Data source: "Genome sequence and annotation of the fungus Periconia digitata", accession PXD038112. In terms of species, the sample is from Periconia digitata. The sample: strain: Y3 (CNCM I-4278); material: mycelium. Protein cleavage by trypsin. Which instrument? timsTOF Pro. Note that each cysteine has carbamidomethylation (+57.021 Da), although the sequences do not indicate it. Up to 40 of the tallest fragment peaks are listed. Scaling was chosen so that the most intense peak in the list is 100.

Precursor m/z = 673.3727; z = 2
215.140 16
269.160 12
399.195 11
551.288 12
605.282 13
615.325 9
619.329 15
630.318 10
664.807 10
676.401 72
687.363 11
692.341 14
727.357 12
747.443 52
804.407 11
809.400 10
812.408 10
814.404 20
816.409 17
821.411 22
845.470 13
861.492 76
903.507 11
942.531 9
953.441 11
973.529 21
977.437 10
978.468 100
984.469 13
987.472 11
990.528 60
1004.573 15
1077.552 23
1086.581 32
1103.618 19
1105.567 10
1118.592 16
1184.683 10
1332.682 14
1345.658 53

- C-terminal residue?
  It is arginine (R).

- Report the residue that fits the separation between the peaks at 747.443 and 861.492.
  With a residue mass of 114.043, asparagine (N) matches the gap of 114.049.

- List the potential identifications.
  ELLENAGVFVVR
Estimated probability: 0.99

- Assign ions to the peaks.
  y6 676.401, y7 +A 747.443, y8 +N 861.492, y9 +E 990.528, y10 +L 1103.618, b7 727.357, y10-NH3 1086.581, b8-NH3 809.400, a2 215.140

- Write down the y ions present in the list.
  y6, y7, y8, y9 and y10.